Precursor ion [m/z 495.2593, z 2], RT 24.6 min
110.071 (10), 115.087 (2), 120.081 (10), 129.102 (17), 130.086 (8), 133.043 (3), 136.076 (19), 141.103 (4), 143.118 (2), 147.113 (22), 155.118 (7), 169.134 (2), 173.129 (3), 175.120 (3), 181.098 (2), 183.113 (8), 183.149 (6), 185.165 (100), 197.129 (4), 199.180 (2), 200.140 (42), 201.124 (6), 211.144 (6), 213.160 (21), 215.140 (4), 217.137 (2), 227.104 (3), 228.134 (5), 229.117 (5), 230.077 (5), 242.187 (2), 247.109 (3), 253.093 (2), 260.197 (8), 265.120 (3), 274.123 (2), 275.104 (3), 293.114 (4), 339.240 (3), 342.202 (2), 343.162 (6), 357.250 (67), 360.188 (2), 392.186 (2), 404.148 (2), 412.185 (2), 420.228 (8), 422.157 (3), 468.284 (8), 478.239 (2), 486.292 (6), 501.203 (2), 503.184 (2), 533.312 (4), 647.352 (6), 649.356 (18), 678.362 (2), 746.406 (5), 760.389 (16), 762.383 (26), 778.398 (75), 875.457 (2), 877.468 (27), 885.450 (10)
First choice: NIDNLC(+57.02)LK (confident)
Mods: carbamidomethylation on C6
Molecular formula: C41H72N12O14S
Mass error: +2.9 ppm
Intensity explained: 23%
Cleavages seen: 6 of 7
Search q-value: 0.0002
Order not shown by the fragments: N1-I2
Matched peaks: y1-H2O (129.10), y1-NH3 (130.09), imm(C(cam)) (133.04), y1 (147.11), a2 (200.14), b2 (228.13), y2-H2O (242.19), y2 (260.20), b3 (343.16), y3 (420.23), y4 (533.31), y5 (647.35), y6 (762.38)
Likely co-fragmented peptide: LVEYEPLK (2+, m/z 495.78): b2 (213.16), b3 (342.20), y3 (357.25), y4 (486.29), y5 (649.36), y6 (778.40), y7 (877.47)

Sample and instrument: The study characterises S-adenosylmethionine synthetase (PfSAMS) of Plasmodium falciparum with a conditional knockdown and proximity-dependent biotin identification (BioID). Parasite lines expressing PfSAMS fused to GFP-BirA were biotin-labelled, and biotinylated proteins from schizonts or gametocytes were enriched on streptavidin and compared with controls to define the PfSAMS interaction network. Recorded for this sample: organism: Plasmodium falciparum; strain: NF54; extract: streptavidin pull-down of biotinylated proteins; method: nanoLC-MS/MS Orbitrap Exploris 480 DDA positive mode. The digest was prepared with trypsin. Precursors were fragmented using HCD.